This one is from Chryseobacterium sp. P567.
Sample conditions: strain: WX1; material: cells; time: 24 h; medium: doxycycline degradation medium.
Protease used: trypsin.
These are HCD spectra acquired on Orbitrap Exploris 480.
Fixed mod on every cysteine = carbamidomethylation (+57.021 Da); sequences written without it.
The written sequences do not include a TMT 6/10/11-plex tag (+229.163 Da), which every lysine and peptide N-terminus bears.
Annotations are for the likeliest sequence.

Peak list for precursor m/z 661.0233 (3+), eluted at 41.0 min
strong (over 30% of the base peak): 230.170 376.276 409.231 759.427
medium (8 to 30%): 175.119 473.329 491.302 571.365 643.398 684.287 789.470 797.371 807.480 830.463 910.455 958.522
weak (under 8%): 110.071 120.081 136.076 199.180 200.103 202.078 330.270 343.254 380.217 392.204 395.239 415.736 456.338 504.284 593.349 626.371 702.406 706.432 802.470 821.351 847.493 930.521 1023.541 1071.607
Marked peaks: 175.12: y1; 409.23: y3; 684.29: y5; 797.37: y6; 910.46: y7; 1023.54: y8; 343.25: b1; 456.34: b2; 571.37: b3; 702.41: b4; 759.43: b5; 830.46: b6; 958.52: b7; 1071.61: b8; 392.20: y3-NH3; 802.47: a6; 930.52: a7; 200.10: internal AQ; 110.07: imm. H; 230.17: tag ion
Best hit: LIDMGAQIILCDPHR - 0.99
Modifications: only the fixed ones
Precursor mass error: -0.4 ppm
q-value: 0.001
Order taken from the database: C11-D12, P13-H14